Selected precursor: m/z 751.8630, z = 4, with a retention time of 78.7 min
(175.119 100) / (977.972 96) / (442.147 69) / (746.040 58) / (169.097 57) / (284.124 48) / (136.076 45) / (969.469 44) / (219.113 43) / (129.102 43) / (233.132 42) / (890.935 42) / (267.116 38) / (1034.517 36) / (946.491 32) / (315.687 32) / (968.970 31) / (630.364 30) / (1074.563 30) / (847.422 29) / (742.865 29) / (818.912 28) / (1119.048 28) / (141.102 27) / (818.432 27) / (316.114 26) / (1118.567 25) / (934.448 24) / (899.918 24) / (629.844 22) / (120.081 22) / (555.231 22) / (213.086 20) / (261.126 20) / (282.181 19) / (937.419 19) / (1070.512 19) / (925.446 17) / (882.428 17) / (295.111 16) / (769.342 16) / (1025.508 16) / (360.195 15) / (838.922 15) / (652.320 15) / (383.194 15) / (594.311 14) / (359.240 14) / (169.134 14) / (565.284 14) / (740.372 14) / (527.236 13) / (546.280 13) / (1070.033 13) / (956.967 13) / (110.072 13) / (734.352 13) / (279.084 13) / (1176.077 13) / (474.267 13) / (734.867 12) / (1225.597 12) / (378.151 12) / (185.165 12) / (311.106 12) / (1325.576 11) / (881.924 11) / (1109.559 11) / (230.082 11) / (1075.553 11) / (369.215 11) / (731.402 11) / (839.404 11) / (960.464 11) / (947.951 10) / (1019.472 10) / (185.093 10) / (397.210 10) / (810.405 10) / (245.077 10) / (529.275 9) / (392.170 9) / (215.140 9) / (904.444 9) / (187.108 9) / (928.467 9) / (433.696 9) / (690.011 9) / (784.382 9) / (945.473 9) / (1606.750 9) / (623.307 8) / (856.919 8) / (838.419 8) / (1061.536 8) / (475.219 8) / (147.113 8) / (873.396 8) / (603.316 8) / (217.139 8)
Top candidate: YMM(ox)IVDPAISSSGPAGSYRPYDEGLRR, 70% / YM(ox)MIVDPAISSSGPAGSYRPYDEGLRR, 30%
Source protein: Lysosomal alpha-glucosidase (GAA, P10253) | Taxon: Homo sapiens
Peak labels under the best match: {"y1": 175.119, "y5": 630.364, "y5++": 315.687, "y12++": 734.867, "y14++": 818.912, "y14+++": 546.280, "y15++": 847.422, "y15+++": 565.284, "y16++": 890.935, "y17++": 934.448, "y17+++": 623.307, "y18++": 977.972, "y18+++": 652.320, "y19++": 1034.517, "y19+++": 690.011, "y20++": 1070.033, "y21++": 1118.567, "y21+++": 746.040, "y22++": 1176.077, "y22+++": 784.382, "y23++": 1225.597, "b2": 295.111, "b3": 442.147, "b4": 555.231, "b8": 937.419, "y14-NH3++": 810.405, "y15-H2O++": 838.419, "y16-H2O++": 881.924, "y16-NH3++": 882.428, "y17-H2O++": 925.446, "y18-H2O++": 968.970, "y18-NH3++": 969.469, "y19-H2O++": 1025.508, "y21-H2O++": 1109.559, "b3-CH4SO": 378.151, "a2": 267.116, "a4": 527.236, "internal PA-CO": 141.102, "internal PA": 169.097, "internal DP-CO": 185.093, "internal DP": 213.086, "internal M(ox)I-CO": 233.132, "internal DE": 245.077, "internal M(ox)I": 261.126, "internal MM(ox)": 279.084, "internal PAI": 282.181, "internal DPA": 284.124, "internal M(ox)IV": 360.195, "internal PAIS": 369.215, "internal VDPA": 383.194, "internal MM(ox)I": 392.170, "internal DPAI": 397.210, "internal M(ox)IVD": 475.219, "imm(Y)": 136.076, "y15-H2O++ isotope": 838.922}

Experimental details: The sample material stems from Homo sapiens. Experimental condition: material: urine; method: Orbitrap Exploris 480, FAIMS 3 compensation voltages, 180 min gradient. The protease here was trypsin. Fragmentation was carried out by HCD.